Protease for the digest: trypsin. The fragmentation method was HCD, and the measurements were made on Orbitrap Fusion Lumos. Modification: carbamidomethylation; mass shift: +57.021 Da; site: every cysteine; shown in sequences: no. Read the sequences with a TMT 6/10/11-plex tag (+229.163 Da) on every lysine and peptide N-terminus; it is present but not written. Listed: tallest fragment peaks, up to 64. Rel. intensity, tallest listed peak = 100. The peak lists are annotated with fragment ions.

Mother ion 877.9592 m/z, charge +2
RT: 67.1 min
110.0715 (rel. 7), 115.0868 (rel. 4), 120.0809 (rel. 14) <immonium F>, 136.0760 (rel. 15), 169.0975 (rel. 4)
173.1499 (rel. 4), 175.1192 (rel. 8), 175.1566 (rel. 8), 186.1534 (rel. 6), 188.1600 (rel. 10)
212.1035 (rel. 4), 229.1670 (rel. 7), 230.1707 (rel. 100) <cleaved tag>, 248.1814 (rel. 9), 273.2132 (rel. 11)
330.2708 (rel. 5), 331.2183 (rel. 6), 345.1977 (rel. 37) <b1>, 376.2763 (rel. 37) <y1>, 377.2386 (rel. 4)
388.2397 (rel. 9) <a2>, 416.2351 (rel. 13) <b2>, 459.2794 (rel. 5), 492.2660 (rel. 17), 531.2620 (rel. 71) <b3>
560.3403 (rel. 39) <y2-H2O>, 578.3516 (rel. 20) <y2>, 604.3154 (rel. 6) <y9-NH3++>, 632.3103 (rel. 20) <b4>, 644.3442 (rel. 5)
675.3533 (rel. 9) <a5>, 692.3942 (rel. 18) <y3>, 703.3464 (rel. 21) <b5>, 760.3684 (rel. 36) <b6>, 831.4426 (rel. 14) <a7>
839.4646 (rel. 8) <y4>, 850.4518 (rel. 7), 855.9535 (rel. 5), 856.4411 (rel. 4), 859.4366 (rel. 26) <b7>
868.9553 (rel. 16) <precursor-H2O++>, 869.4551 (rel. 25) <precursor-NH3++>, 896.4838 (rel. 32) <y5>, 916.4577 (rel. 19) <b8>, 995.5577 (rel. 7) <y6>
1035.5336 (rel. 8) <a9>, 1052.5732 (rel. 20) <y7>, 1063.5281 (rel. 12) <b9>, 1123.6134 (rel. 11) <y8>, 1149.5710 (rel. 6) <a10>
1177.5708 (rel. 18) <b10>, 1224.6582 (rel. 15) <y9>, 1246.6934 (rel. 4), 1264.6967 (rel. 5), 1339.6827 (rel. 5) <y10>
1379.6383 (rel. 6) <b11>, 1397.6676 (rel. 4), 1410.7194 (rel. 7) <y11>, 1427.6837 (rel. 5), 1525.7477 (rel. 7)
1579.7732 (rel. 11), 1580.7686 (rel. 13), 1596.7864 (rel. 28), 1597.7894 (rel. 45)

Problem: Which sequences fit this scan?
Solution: DADTAGVGFNW[+15.9949]K
ID confidence: strong, 90%
Close rivals: none

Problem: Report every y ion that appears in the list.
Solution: y1, y2, y3, y4, y5, y6, y7, y8, y9, y10 and y11.

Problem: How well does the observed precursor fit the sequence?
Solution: The deviation from the calculated m/z of 877.9593 is -0.1 ppm.

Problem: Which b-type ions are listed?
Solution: b1, b2, b3, b4, b5, b6, b7, b8, b9, b10 and b11.